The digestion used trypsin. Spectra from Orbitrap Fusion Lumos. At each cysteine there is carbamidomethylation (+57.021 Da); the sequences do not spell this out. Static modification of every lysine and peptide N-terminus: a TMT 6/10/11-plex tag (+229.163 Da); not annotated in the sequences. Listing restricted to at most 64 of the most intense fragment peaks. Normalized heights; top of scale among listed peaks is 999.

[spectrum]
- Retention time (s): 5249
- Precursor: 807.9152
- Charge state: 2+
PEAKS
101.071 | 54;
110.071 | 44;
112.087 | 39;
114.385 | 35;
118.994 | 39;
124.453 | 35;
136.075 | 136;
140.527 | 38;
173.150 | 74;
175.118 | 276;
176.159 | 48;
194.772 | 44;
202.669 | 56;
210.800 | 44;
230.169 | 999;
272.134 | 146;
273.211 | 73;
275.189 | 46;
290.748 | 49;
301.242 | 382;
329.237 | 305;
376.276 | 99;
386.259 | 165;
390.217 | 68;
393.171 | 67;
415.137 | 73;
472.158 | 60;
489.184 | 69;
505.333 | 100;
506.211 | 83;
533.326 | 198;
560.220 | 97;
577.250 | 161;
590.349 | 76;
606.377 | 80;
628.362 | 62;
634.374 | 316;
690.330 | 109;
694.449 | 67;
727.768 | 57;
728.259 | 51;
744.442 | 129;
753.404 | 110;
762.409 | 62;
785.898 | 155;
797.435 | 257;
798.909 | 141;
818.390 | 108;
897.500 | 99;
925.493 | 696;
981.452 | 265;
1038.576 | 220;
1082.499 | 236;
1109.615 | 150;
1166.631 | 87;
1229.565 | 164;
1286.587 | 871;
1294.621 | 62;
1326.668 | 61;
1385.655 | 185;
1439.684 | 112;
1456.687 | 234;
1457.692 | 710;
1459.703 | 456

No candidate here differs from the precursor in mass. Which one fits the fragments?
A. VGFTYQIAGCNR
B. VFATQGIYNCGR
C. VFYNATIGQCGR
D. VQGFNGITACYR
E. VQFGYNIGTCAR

Candidate A, VGFTYQIAGCNR. Compare the matched b and y ions: 19 for A, 5 for B, 8 for C, 3 for D and 3 for E.

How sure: 99%
Fragment assignments:
- 230.17: tag ion
- 1286.59: y11
- 925.49: b6
- 301.24: a1
- 634.37: b4
- 329.24: b1
- 175.12: y1
- 981.45: y8
- 797.44: b5
- 1082.50: y9
- 1038.58: b7
- 533.33: b3
- 386.26: b2
- 1229.57: y10
- 577.25: y5
- 1109.62: b8
- 272.13: y2-NH3
- 798.91: p-H2O++
- 136.08: Imm-Y
- 690.33: y6
- 818.39: y7
- 505.33: a3
- 897.50: a6
- 560.22: y5-NH3
- 1166.63: b9
- 506.21: y4
- 606.38: a4
- 489.18: y4-NH3
- 1326.67: b10
- 101.07: Imm-Q
- 112.09: Imm-R-NH3